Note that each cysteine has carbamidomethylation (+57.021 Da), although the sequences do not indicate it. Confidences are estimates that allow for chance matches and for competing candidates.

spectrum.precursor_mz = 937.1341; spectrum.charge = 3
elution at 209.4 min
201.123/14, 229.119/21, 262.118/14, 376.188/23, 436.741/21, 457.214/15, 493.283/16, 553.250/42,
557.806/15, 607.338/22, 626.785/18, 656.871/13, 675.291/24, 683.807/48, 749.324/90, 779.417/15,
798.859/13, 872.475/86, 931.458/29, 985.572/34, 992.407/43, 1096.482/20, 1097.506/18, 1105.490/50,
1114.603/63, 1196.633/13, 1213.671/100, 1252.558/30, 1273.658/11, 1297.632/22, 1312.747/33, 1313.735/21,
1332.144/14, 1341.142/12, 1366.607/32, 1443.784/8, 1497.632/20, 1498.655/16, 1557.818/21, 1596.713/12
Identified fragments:
- 872.48: y7
- 436.74: y7²⁺
- 985.57: y8 +I
- 493.28: y8²⁺
- 1114.60: y9 +E
- 557.81: y9²⁺
- 1213.67: y10 +V
- 607.34: y10²⁺
- 1312.75: y11 +V
- 656.87: y11²⁺
- 1443.78: y12 +M
- 1557.82: y13 +N
- 779.42: y13²⁺
- 457.21: b4
- 749.32: b6 +EY
- 992.41: b8 +EN
- 1105.49: b9 +L
- 553.25: b9²⁺
- 1252.56: b10 +F
- 626.79: b10²⁺
- 1366.61: b11 +N
- 683.81: b11²⁺
- 1497.63: b12 +M
- 1596.71: b13 +V
- 798.86: b13²⁺
- 1332.14: b22²⁺
- 201.12: y2-NH3
- 1196.63: y10-NH3
- 675.29: b11-NH3²⁺
- 931.46: precursor-NH3³⁺
- 229.12: internal VE
- 262.12: internal FN
Peptide: ARNDEYENLFNMVVEIPRWTNAK
Reliability: 0.99
PTMs: none; Molecular formula: C124H189N35O38S; Calculated monoisotopic mass: 2808.3653 Da; Matched intensity: 87%; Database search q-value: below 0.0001; Organism: Mus musculus

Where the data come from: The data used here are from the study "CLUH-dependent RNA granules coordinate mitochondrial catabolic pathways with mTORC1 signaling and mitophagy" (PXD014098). Derived from Mus musculus. The study asks how the mRNA-binding protein CLUH organises mitochondrial metabolism in liver cells in response to nutrients. Label-free proteomics compared primary hepatocytes from liver-specific Cluh knockout mice and wild-type littermates, under basal glucose-rich medium and after 2 h of HBSS starvation. The sample: material: primary hepatocytes; genotype: liver-specific Cluh knockout. For digestion, trypsin was used. Acquired on Q Exactive with HCD.